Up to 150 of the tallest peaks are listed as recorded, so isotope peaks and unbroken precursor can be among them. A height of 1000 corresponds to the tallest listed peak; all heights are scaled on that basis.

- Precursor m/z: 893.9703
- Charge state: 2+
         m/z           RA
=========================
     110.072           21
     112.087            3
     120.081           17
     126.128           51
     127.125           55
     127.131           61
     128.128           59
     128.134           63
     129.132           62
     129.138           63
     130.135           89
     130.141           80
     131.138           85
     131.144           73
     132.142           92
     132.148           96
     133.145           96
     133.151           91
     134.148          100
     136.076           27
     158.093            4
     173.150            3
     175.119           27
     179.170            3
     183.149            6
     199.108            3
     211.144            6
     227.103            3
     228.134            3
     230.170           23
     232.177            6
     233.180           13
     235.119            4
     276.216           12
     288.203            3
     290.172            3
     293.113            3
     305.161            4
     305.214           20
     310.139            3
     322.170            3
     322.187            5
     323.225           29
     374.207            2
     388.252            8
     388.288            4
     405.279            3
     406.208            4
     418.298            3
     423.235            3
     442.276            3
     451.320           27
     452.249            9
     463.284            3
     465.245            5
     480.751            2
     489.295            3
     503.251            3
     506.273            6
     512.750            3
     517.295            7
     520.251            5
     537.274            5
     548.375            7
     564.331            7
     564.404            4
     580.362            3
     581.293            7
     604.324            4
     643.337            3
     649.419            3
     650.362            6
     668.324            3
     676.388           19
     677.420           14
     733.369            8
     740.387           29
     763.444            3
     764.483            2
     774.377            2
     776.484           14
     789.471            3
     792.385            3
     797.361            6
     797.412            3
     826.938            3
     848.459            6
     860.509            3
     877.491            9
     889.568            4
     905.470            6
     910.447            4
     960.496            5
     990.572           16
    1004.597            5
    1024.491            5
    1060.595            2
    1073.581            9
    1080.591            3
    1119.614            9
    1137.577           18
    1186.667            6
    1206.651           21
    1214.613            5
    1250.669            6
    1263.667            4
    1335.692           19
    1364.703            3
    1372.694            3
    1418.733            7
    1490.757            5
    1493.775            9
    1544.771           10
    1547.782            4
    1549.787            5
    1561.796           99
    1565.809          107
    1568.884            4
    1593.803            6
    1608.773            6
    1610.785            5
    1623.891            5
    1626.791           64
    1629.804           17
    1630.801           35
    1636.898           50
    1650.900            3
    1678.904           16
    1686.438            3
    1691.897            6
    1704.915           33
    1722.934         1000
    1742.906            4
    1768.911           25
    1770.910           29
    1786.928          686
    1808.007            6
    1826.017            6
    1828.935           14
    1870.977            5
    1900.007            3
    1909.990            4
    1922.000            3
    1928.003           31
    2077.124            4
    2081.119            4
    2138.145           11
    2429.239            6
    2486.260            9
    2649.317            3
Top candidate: (+304.21)-M(+15.99)ESELNLLNTFR
Conf.: 90%
Alternative assignments: none
PTMs: a TMTpro tag on the N-terminus and oxidation on M1 | Molecular formula: C71[13C]7H128N18[15N]2O25S | Theoretical neutral mass: 1785.9256 Da | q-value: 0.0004 | Organism: Python bivittatus | Precursor neutral mass: 1785.926 Da | Residues the ladder does not order: none
Fragment matches: 112.087: immonium R-NH3, 120.081: immonium F, 126.128: reporter ion, 127.125: reporter ion, 127.131: reporter ion, 128.128: reporter ion, 128.134: reporter ion, 129.132: reporter ion, 129.138: reporter ion, 130.135: reporter ion, 130.141: reporter ion, 131.138: reporter ion, 131.144: reporter ion, 132.142: reporter ion, 132.148: reporter ion, 133.145: reporter ion, 133.151: reporter ion, 134.148: reporter ion, 158.093: y1-NH3, 175.119: y1, 305.161: y2-NH3, 305.214: whole tag, 322.187: y2, 406.208: y3-NH3, 423.235: y3, 452.249: b1, 517.295: b2-CH4SO, 520.251: y4-NH3, 537.274: y4, 581.293: b2, 604.324: b3-CH4SO, 650.362: y5, 668.324: b3, 733.369: b4-CH4SO, 763.444: y6, 797.361: b4, 877.491: y7, 910.447: b5, 960.496: b6-CH4SO, 990.572: y8, 1024.491: b6, 1073.581: b7-CH4SO, 1119.614: y9, 1137.577: b7, 1186.667: b8-CH4SO, 1206.651: y10, 1250.669: b8, 1335.692: y11, 1364.703: b9, 1786.928: parent

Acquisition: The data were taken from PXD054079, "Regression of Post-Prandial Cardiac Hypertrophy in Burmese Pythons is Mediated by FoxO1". Sample from Python bivittatus. The sample: material: heart ventricle tissue; mixed: pooled feeding timepoints (TMT multiplex). Proteolytic enzyme: trypsin. The mass spectrometer was Q Exactive HF-X. Where isotope peaks gave a fragment's charge, it was converted to its singly charged m/z.